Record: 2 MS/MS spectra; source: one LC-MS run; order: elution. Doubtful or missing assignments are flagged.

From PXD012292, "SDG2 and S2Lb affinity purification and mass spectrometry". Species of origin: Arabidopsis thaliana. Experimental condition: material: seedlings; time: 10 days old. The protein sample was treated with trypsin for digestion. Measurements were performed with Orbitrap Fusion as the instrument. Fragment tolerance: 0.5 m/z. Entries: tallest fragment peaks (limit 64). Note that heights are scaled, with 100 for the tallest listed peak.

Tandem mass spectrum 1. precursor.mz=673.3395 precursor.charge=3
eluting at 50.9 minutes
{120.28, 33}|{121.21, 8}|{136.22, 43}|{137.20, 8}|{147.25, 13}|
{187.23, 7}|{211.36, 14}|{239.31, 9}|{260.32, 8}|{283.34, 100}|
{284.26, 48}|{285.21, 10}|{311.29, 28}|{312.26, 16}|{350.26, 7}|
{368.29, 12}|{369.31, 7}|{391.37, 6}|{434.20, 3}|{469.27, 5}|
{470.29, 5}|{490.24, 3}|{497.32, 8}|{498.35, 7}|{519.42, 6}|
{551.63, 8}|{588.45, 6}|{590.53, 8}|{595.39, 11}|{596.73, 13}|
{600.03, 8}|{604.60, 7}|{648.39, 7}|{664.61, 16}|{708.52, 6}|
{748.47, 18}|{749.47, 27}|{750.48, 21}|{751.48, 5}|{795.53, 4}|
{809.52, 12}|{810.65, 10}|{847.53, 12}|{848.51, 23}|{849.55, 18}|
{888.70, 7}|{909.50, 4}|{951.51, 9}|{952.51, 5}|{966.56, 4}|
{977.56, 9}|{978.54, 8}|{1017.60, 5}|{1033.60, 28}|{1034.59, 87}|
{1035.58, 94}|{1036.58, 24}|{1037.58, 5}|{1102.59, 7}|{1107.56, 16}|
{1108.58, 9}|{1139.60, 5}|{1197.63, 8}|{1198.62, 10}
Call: no peptide assigned

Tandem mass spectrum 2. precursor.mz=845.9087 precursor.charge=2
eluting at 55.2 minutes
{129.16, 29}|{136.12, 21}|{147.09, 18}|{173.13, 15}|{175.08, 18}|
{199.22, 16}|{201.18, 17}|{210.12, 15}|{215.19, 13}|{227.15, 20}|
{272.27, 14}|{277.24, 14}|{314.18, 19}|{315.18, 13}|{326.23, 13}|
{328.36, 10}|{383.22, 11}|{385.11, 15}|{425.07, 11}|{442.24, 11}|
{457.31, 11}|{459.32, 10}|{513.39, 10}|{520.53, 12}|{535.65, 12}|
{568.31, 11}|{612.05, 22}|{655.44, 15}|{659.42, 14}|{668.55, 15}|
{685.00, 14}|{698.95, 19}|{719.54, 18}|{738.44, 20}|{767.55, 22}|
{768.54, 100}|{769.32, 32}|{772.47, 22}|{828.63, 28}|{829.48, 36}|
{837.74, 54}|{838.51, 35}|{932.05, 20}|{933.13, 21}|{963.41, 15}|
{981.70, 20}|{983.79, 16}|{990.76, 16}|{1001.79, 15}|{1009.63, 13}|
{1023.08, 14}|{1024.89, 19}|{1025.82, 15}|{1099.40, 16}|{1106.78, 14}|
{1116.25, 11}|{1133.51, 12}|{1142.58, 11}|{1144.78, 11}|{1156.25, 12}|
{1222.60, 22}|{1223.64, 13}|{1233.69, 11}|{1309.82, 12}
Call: unknown